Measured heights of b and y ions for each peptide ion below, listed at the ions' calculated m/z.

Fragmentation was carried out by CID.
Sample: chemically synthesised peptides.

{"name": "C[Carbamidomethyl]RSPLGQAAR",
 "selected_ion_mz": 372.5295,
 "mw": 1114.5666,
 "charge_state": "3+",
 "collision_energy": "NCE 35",
 "mzs": [159.073, 159.100, 175.119, 223.130, 246.156, 251.116, 251.640, 307.658, 317.139, 317.193, 336.168, 400.198, 400.225, 404.171, 435.716, 445.252, 471.235, 501.224, 502.273, 614.308, 615.357, 671.329, 712.410, 799.388, 799.442, 870.425],
 "intensities": [81, 81, 88, 106, 191, 604, 604, 694, 569, 569, 526, 415, 415, 55, 350, 328, 132, 240, 1000, 367, 131, 75, 2, 3, 3, 2],
 "ann": ["b2++", "y3++", "y1", "y4++", "y2", "b4++", "y5++", "b5++", "b2", "y3", "b6++", "b7++", "y8++", "b3", "b8++", "y4", "b9++", "b4", "y5", "b5", "y6", "b6", "y7", "b7", "y8", "b8"]}

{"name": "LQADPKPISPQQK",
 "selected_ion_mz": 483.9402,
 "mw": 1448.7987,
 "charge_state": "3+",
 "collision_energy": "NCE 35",
 "mzs": [138.089, 147.113, 202.119, 242.150, 250.645, 275.171, 294.161, 313.187, 327.184, 375.711, 399.229, 403.230, 428.214, 432.253, 463.277, 475.769, 500.283, 511.803, 524.295, 525.267, 569.317, 587.315, 588.325, 604.835, 652.354, 653.362, 668.865, 700.399, 750.414, 797.452, 863.499, 925.547, 950.531, 1022.599],
 "intensities": [1, 1, 1, 113, 3, 1, 2, 13, 7, 2, 63, 1, 288, 5, 4, 9, 11, 1000, 1, 2, 15, 15, 4, 365, 1, 12, 33, 4, 1, 102, 1, 1, 1, 1],
 "ann": ["y2++", "y1", "y3++", "b2", "y4++", "y2", "y5++", "b3", "b6++", "b7++", "y7++", "y3", "b4", "b8++", "y8++", "b9++", "y4", "y9++", "b10++", "b5", "y10++", "y5", "b11++", "y11++", "b12++", "b6", "y12++", "y6", "b7", "y7", "b8", "y8", "b9", "y9"]}

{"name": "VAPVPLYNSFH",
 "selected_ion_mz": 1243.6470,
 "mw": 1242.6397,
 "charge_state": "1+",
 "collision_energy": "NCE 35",
 "mzs": [367.234, 390.177, 464.287, 504.220, 577.371, 667.283, 740.434, 780.367, 854.477, 877.420, 941.509, 976.489, 1073.542, 1088.578, 1144.579],
 "intensities": [2, 5, 1, 43, 4, 113, 56, 10, 24, 1000, 34, 15, 784, 207, 41],
 "ann": ["b4", "y3", "b5", "y4", "b6", "y5", "b7", "y6", "b8", "y7", "b9", "y8", "y9", "b10", "y10"]}

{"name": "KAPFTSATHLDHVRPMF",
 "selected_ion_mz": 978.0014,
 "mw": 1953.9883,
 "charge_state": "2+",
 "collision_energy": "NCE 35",
 "mzs": [297.127, 297.192, 394.180, 444.261, 471.246, 545.308, 550.281, 576.293, 585.301, 632.340, 649.349, 653.831, 662.335, 703.365, 703.377, 705.851, 756.375, 781.415, 786.408, 804.425, 878.435, 895.462, 901.435, 913.954, 941.484],
 "intensities": [3, 3, 24, 7, 6, 9, 120, 5, 2, 8, 77, 5, 7, 27, 27, 24, 47, 172, 618, 53, 1000, 129, 144, 202, 54],
 "ann": ["y2", "b3", "y3", "b4", "b9++", "b5", "y4", "y9++", "b11++", "b6", "y5", "b12++", "y11++", "b13++", "b7", "y12++", "y13++", "b14++", "y6", "b8", "y15++", "b16++", "y7", "y16++", "b9"]}

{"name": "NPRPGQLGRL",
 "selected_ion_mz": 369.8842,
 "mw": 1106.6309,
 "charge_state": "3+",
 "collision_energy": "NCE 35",
 "mzs": [132.102, 173.116, 184.606, 212.103, 229.658, 233.132, 261.643, 293.687, 325.672, 345.224, 368.204, 370.724, 382.214, 448.775, 458.309, 465.257, 488.775, 497.301, 522.278, 586.367, 643.389, 650.337, 740.441],
 "intensities": [187, 6, 61, 30, 176, 15, 23, 49, 246, 1000, 1, 6, 135, 250, 800, 4, 89, 856, 53, 15, 22, 48, 20],
 "ann": ["y1", "y3++", "b3++", "b2", "y4++", "b4++", "b5++", "y5++", "b6++", "y3", "b3", "y7++", "b7++", "y8++", "y4", "b4", "b9++", "y9++", "b5", "y5", "y6", "b6", "y7"]}

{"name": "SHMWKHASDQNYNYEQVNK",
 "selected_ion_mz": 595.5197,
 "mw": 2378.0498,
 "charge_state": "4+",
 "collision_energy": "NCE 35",
 "mzs": [225.098, 244.645, 261.156, 271.613, 293.475, 309.166, 322.485, 335.660, 356.139, 360.224, 390.698, 403.514, 439.708, 441.528, 447.719, 483.224, 488.283, 495.882, 529.251, 540.738, 542.218, 570.589, 586.273, 588.251, 604.767, 613.287, 617.325, 631.265, 650.302, 661.788, 670.313, 673.952, 706.974, 707.815, 718.994, 743.320, 744.989, 751.331, 764.680, 780.389, 786.850, 800.341, 807.372, 855.379, 878.409, 881.873, 894.432, 919.427, 946.394, 965.441, 1010.424, 1012.466, 1057.495, 1059.958, 1077.987, 1080.468, 1116.979, 1171.538],
 "intensities": [22, 46, 120, 2, 11, 20, 1, 6, 20, 115, 170, 13, 47, 164, 115, 9, 330, 518, 165, 55, 14, 19, 39, 307, 35, 11, 506, 225, 10, 1000, 31, 74, 235, 116, 29, 404, 279, 11, 17, 508, 36, 535, 6, 3, 68, 127, 442, 2, 31, 2, 82, 4, 17, 6, 1, 4, 1, 1],
 "ann": ["b2", "y4++", "y2", "b4++", "b7+++", "y5++", "b8+++", "b5++", "b3", "y3", "y6++", "b10+++", "b7++", "b11+++", "y7++", "b8++", "y4", "b12+++", "y8++", "b9++", "b4", "y14+++", "y9++", "b14+++", "b10++", "y15+++", "y5", "b15+++", "y10++", "b11++", "b5", "b16+++", "b17+++", "y11++", "y17+++", "b12++", "b18+++", "y12++", "y18+++", "y6", "y13++", "b13++", "b6", "y14++", "b7", "b14++", "y7", "y15++", "b15++", "b8", "b16++", "y16++", "y8", "b17++", "y17++", "b9", "b18++", "y9"]}

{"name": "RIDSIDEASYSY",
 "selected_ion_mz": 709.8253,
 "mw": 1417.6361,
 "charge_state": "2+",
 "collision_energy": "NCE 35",
 "mzs": [269.113, 270.192, 385.219, 415.206, 432.177, 450.725, 472.251, 494.241, 519.209, 575.772, 585.336, 590.246, 619.288, 719.288, 829.405, 834.315, 900.442, 947.399, 987.474, 1034.431, 1150.537, 1237.570],
 "intensities": [428, 50, 50, 19, 150, 25, 23, 36, 148, 108, 176, 115, 1000, 17, 229, 86, 477, 10, 381, 15, 667, 107],
 "ann": ["y2", "b2", "b3", "b7++", "y3", "b8++", "b4", "b9++", "y4", "b10++", "b5", "y5", "b11++", "y6", "b7", "y7", "b8", "y8", "b9", "y9", "b10", "b11"]}

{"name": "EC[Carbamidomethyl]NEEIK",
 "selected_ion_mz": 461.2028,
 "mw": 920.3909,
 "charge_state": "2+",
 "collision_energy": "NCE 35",
 "mzs": [147.113, 260.197, 290.081, 316.666, 389.239, 396.681, 404.123, 518.282, 533.166, 632.325, 662.209, 775.293, 792.356],
 "intensities": [492, 574, 56, 3, 1000, 38, 32, 269, 32, 457, 108, 38, 10],
 "ann": ["y1", "y2", "b2", "y5++", "y3", "y6++", "b3", "y4", "b4", "y5", "b5", "b6", "y6"]}

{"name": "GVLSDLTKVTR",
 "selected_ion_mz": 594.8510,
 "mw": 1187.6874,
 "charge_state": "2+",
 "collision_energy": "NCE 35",
 "mzs": [175.119, 270.181, 276.167, 302.692, 357.213, 359.235, 375.235, 407.737, 416.748, 457.271, 460.264, 472.240, 503.330, 507.795, 516.806, 566.340, 604.378, 686.372, 717.462, 814.467, 832.489, 913.535, 919.521, 1014.583, 1032.605],
 "intensities": [12, 64, 72, 4, 35, 64, 129, 3, 59, 1, 371, 39, 158, 85, 1000, 50, 224, 48, 207, 26, 224, 55, 400, 45, 136],
 "ann": ["y1", "b3", "y2", "y5++", "b4", "y6++", "y3", "b8++", "y7++", "b9++", "y8++", "b5", "y4", "b10++", "y9++", "y10++", "y5", "b7", "y6", "b8", "y7", "b9", "y8", "b10", "y9"]}

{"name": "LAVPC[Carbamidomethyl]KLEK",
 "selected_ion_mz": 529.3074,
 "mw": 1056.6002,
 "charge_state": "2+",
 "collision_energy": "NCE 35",
 "mzs": [185.128, 259.171, 276.155, 284.197, 339.186, 381.250, 387.713, 389.239, 437.247, 472.765, 517.334, 541.280, 677.365, 774.418, 782.459, 873.486, 911.502, 944.523],
 "intensities": [155, 4, 4, 114, 14, 4, 184, 19, 298, 26, 8, 3, 19, 1000, 14, 61, 44, 10],
 "ann": ["b2", "y4++", "y2", "b3", "y5++", "b4", "y6++", "y3", "y7++", "y8++", "y4", "b5", "y5", "y6", "b7", "y7", "b8", "y8"]}

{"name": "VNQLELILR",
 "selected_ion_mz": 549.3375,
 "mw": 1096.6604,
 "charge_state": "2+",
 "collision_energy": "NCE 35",
 "mzs": [175.119, 214.119, 257.689, 288.203, 322.211, 342.177, 401.287, 442.782, 455.261, 499.803, 514.371, 584.304, 643.414, 697.388, 756.498, 810.472, 884.556, 923.556, 998.599],
 "intensities": [95, 185, 2, 527, 7, 304, 373, 286, 272, 6, 499, 155, 1000, 154, 823, 247, 846, 148, 53],
 "ann": ["y1", "b2", "y4++", "y2", "y5++", "b3", "y3", "y7++", "b4", "y8++", "y4", "b5", "y5", "b6", "y6", "b7", "y7", "b8", "y8"]}